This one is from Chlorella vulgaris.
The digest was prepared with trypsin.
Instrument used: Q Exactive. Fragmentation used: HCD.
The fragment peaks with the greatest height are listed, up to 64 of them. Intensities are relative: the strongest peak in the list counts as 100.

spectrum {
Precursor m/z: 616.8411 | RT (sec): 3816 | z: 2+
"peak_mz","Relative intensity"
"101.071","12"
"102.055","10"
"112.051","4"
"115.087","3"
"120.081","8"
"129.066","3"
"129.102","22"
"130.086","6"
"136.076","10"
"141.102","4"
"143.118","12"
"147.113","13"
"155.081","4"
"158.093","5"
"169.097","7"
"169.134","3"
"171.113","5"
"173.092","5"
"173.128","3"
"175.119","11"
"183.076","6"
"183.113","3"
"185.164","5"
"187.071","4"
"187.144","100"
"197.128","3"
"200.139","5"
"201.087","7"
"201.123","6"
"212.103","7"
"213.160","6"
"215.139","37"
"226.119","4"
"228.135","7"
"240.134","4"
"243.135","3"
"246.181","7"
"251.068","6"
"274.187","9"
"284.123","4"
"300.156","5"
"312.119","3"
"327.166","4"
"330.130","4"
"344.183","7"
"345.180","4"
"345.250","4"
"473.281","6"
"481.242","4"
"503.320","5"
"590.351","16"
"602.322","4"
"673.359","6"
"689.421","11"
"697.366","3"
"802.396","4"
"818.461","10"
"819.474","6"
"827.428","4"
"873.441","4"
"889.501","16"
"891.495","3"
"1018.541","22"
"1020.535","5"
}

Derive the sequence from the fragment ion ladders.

The precursor ion (m/z 616.8411, charge 2+) has a neutral mass of 1231.668 Da.

Start at 19.018 (water plus a proton) and follow the y series from the C-terminus:
y1 147.113: +128.095 = K
y2 246.181: +99.068 = V
y3 345.250: +99.069 = V
y5 503.320: +158.070 = a gap that fits A + S, or G + T (order open)
y6 590.351: +87.031 = S
y7 689.421: +99.070 = V
y8 818.461: +129.040 = E
y9 889.501: +71.040 = A
y10 1018.541: +129.040 = E
From the last y ion to the intact peptide (MH+): 214.13 = a gap that fits L/I + T (order open)

Starting from a proton (1.007), the b series reads from the N-terminus:
b2 215.139: +214.132 = a gap that fits L/I + T (order open)
b3 344.183: +129.044 = E

What the steps support is (214.132 Da)EAEVS(158.070 Da)VVK; they leave the rest open.

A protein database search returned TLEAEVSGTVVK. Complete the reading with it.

TL accounts for the 214.132 gap (calc. 214.132).
GT accounts for the 158.070 gap (calc. 158.069).
Peptide mass: 1231.666 Da (calculated).

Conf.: 0.99
Identified fragments: 102.06 (imm E), 129.10 (y1-H2O), 130.09 (y1-NH3), 147.11 (y1), 173.09 (int EA-CO), 173.13 (int TV-CO), 183.08 (int EA-H2O), 183.11 (int TV-H2O), 187.14 (a2), 197.13 (b2-H2O), 201.09 (int EA), 201.12 (int TV), 215.14 (b2), 243.14 (int LE), 246.18 (y2), 300.16 (int AEV), 312.12 (int EAE-H2O), 330.13 (int EAE), 344.18 (b3), 345.18 (int VSGT), 345.25 (y3), 503.32 (y5), 590.35 (y6), 689.42 (y7), 818.46 (y8), 889.50 (y9), 1018.54 (y10)